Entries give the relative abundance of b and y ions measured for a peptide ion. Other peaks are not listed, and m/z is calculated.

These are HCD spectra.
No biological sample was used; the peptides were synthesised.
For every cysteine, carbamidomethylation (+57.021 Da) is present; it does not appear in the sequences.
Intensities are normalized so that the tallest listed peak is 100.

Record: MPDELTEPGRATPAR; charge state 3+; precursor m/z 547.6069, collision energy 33
> 175.119 / 8 y1
> 229.101 / 3 b2
> 258.150 / 1 y5^2
> 343.209 / 2 y3
> 344.127 / 4 b3
> 364.712 / 1 y7^2
> 413.238 / 39 y8^2
> 444.257 / 1 y4
> 473.170 / 3 b4
> 477.759 / 7 y9^2
> 515.294 / 3 y5
> 528.283 / 42 y10^2
> 584.825 / 36 y11^2
> 586.254 / 1 b5
> 649.347 / 62 y12^2
> 687.302 / 1 b6
> 706.860 / 100 y13^2
> 755.386 / 91 y14^2
> 816.344 / 1 b7
> 825.469 / 2 y8

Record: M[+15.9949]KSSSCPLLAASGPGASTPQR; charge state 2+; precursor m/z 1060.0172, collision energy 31
> 175.119 / 6 y1
> 276.138 / 14 b2
> 363.170 / 10 b3
> 400.230 / 13 y3
> 501.278 / 8 y4
> 588.310 / 9 y5
> 697.264 / 6 b6
> 813.421 / 10 y8
> 870.443 / 22 y9
> 957.475 / 32 y10
> 986.499 / 5 y20^2
> 1020.485 / 8 b9
> 1028.512 / 100 y11
> 1099.549 / 44 y12
> 1212.633 / 22 y13
> 1325.717 / 5 y14
> 1422.770 / 52 y15
> 1582.801 / 8 y16
> 1669.833 / 4 y17
> 1756.865 / 5 y18
> 1843.897 / 5 y19

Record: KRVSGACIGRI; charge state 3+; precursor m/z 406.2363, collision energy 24
> 132.102 / 1 y1
> 192.640 / 1 b3^2
> 229.658 / 9 y4^2
> 236.156 / 1 b4^2
> 264.666 / 2 b5^2
> 285.203 / 1 b2
> 288.203 / 2 y2
> 300.185 / 26 b6^2
> 309.673 / 27 y5^2
> 345.224 / 100 y3
> 373.703 / 1 y7^2
> 380.200 / 44 b7^2
> 384.272 / 2 b3
> 436.742 / 9 b8^2
> 458.309 / 89 y4
> 466.753 / 1 y9^2
> 471.304 / 3 b4
> 528.325 / 7 b5
> 543.303 / 1 b10^2
> 544.803 / 7 y10^2
> 599.362 / 23 b6
> 618.339 / 40 y5
> 689.376 / 2 y6
> 746.398 / 1 y7
> 759.393 / 6 b7
> 833.430 / 1 y8

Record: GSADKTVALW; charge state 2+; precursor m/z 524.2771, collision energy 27
> 145.061 / 5 b2
> 205.097 / 100 y1
> 216.098 / 1 b3
> 318.181 / 32 y2
> 331.125 / 3 b4
> 365.690 / 3 b8^2
> 389.218 / 2 y3
> 422.232 / 1 b9^2
> 452.250 / 1 y8^2
> 459.220 / 5 b5
> 495.766 / 1 y9^2
> 560.267 / 3 b6
> 589.334 / 1 y5
> 659.336 / 11 b7
> 717.429 / 2 y6
> 730.373 / 58 b8
> 832.456 / 6 y7
> 843.457 / 85 b9
> 903.493 / 8 y8

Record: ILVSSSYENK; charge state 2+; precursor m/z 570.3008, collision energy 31
> 147.113 / 14 y1
> 227.175 / 82 b2
> 261.156 / 14 y2
> 326.244 / 6 b3
> 390.198 / 6 y3
> 413.276 / 1 b4
> 457.217 / 2 y8^2
> 553.262 / 8 y4
> 640.294 / 8 y5
> 727.326 / 16 y6
> 814.358 / 69 y7
> 913.426 / 100 y8
> 1026.510 / 15 y9

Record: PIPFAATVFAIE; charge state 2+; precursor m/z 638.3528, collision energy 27
> 148.060 / 85 y1
> 211.144 / 39 b2
> 261.145 / 100 y2
> 455.265 / 9 b4
> 479.250 / 16 y4
> 526.302 / 8 b5
> 597.340 / 28 b6
> 698.387 / 31 b7
> 797.456 / 60 b8
> 944.524 / 51 b9
> 1015.561 / 88 b10

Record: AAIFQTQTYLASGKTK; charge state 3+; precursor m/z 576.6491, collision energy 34
> 143.081 / 34 b2
> 147.113 / 9 y1
> 248.160 / 19 y2
> 256.166 / 33 b3
> 260.658 / 2 y5^2
> 296.177 / 3 y6^2
> 352.719 / 3 y7^2
> 376.255 / 7 y3
> 403.234 / 3 b4
> 433.277 / 24 y4
> 484.774 / 3 y9^2
> 520.309 / 59 y5
> 531.293 / 5 b5
> 548.803 / 3 y10^2
> 591.346 / 100 y6
> 599.327 / 22 y11^2
> 632.340 / 3 b6
> 663.357 / 13 y12^2
> 704.430 / 66 y7
> 736.891 / 40 y13^2
> 760.399 / 2 b7
> 793.433 / 6 y14^2
> 828.951 / 1 y15^2
> 861.446 / 4 b8
> 867.493 / 44 y8
> 968.541 / 56 y9
> 1024.510 / 1 b9
> 1096.600 / 22 y10
> 1197.647 / 54 y11
> 1325.706 / 4 y12

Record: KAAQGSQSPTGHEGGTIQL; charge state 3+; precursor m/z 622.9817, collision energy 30
> 132.102 / 22 y1
> 200.139 / 2 b2
> 260.160 / 16 y2
> 271.176 / 2 b3
> 379.693 / 4 b8^2
> 543.289 / 2 b6
> 575.784 / 7 b12^2
> 640.305 / 15 b13^2
> 668.816 / 5 b14^2
> 671.347 / 6 b7
> 697.326 / 20 b15^2
> 734.855 / 2 y15^2
> 747.850 / 100 b16^2
> 758.379 / 9 b8
> 804.392 / 45 b17^2
> 868.422 / 24 b18^2
> 956.480 / 2 b10
> 1013.501 / 2 b11

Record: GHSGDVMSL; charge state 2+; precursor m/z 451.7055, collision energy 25
> 110.071 / 15 imm H
> 132.102 / 100 y1
> 219.134 / 98 y2
> 386.158 / 10 b8^2
> 553.237 / 72 b6
> 684.277 / 87 b7
> 771.309 / 35 b8

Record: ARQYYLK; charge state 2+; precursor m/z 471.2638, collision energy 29
> 147.113 / 84 y1
> 228.146 / 4 b2
> 260.197 / 30 y2
> 341.669 / 4 b5^2
> 356.204 / 4 b3
> 519.267 / 52 b4
> 682.331 / 100 b5
> 795.415 / 78 b6